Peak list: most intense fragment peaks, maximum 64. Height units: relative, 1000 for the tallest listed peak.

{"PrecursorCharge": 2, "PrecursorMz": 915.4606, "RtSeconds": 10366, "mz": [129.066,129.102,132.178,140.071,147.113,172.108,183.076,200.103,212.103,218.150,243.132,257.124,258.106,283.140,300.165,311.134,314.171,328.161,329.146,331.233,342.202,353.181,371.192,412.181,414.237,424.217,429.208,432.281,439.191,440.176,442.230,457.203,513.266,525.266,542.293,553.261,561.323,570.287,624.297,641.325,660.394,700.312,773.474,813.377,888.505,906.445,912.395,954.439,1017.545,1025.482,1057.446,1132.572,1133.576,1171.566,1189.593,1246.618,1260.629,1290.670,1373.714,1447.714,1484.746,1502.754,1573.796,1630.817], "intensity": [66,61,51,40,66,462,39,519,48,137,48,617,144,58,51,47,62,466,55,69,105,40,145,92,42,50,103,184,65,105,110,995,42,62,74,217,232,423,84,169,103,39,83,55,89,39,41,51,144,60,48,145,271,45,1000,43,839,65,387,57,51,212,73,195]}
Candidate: [Carbamidomethyl]-AAGAELAGDEDLVETIAK, probability 0.70
Precursor neutral mass: 1828.907 Da
Peak identities: y1 = 147.11; y2 = 218.15; y3 = 331.23; y4 = 432.28; y5 = 561.32; y6 = 660.39; y7 = 773.47; y8 = 888.51; y9 = 1017.55; y10 = 1132.57; y11 = 1189.59; y12 = 1260.63; y13 = 1373.71; y14 = 1502.75; y15 = 1573.80; y16 = 1630.82; b1 = 129.07; b2 = 200.10; b3 = 257.12; b4 = 328.16; b5 = 457.20; b6 = 570.29; b7 = 641.33; b9 = 813.38; b11 = 1057.45; y1-H2O = 129.10; y14-H2O = 1484.75; b5-H2O = 439.19; a2 = 172.11; a4 = 300.17; a5 = 429.21; a6 = 542.29; prec-H2O²⁺ = 906.45; EL internal = 243.13; GAE internal = 258.11; AEL internal = 314.17; AGAE internal = 329.15; LVE internal = 342.20; GAEL internal = 371.19

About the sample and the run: Sample details: organism: Synechococcus; treatment: cyanophage infection. Enzyme used for proteolysis: trypsin. The fragmentation method was HCD, and the measurements were made on Q Exactive.